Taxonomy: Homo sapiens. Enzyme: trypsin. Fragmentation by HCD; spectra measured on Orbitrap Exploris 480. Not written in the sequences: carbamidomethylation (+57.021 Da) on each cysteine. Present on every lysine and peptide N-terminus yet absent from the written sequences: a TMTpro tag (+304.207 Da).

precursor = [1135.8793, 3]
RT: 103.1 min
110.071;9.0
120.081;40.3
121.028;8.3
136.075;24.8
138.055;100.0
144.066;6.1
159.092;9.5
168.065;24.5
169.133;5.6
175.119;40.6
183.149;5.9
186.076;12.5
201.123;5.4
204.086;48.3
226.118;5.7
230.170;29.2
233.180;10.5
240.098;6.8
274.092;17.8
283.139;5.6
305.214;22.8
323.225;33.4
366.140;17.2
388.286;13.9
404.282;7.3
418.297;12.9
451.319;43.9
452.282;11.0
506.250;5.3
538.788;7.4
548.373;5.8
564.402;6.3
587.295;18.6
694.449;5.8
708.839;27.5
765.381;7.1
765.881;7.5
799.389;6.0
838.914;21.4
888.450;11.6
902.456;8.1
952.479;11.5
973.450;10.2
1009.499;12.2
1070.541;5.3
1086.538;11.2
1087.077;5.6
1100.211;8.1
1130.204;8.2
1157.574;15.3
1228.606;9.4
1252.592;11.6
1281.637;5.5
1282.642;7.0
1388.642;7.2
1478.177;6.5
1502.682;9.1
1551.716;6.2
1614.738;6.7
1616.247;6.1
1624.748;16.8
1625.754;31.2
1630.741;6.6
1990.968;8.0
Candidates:
#1 FSTFDRDQDLFVQNCAALSSGAFW[+15.9949]FR | more likely than not
Precursor neutral mass: 3404.616 Da
Peaks accounted for:
- immonium F, 120.081
- immonium W, 159.092
- y1, 175.119
- tag ion, 305.214
- b1, 452.282
- y3-H2O, 506.250
- b7(2+), 587.295
- b9(2+), 708.839
- b10(2+), 765.381
- b10(2+) isotope, 765.881
- y6, 799.389
- b11(2+), 838.914
- b12(2+), 888.450
- b5, 902.456
- b13(2+), 952.479
- y8, 973.450
- b14(2+), 1009.499
- y9, 1086.538
- p-NH3(3+), 1130.204
- y10, 1157.574
- y11, 1228.606
- y21(2+), 1252.592
- y12, 1388.642
- y13, 1502.682
- b25(2+), 1616.247
- y14, 1630.741